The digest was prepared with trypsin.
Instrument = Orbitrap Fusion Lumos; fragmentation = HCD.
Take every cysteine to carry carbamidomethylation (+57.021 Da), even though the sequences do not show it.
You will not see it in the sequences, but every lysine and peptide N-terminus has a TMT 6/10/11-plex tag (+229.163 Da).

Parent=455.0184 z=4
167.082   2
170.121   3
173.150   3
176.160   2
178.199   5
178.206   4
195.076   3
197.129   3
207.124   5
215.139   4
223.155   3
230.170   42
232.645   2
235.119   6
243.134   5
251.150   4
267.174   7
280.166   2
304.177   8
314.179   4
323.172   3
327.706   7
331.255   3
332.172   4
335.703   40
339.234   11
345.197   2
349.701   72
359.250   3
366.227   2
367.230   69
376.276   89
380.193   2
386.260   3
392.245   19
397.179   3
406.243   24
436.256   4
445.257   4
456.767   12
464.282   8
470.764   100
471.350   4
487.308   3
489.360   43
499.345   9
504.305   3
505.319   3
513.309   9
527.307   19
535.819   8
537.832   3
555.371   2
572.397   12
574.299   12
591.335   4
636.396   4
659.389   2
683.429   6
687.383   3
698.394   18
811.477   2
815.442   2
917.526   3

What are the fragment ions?
207.124 int(PH-CO)
215.139 int(IE-CO)
223.155 int(HI-CO)
230.170 cleaved tag
232.645 b_2++
235.119 int(PH)
243.134 int(IE)
251.150 int(HI)
314.179 b_6+++
332.172 int(PPH)
339.234 a_1
349.701 b_4++
359.250 y_1-NH3
367.230 b_1
376.276 y_1
380.193 int(HIE)
406.243 b_5++
445.257 int(PPHI)
464.282 b_2
470.764 b_6++
471.350 y_2-H2O
489.360 y_2
527.307 b_7++
572.397 y_3-CH4SO
574.299 int(PPHIE)
591.335 b_8++
636.396 y_3
687.383 int(PPHIEI)
698.394 b_4
811.477 b_5

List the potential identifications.
HPPHIEIQM(ox)LK, confident, 99%

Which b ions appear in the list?
b1, b2, b4, b5, b6, b7 and b8.

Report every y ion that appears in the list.
y1, y2 and y3.

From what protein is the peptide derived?
Beta-2-microglobulin (B2m, P01887), residues 51 to 61.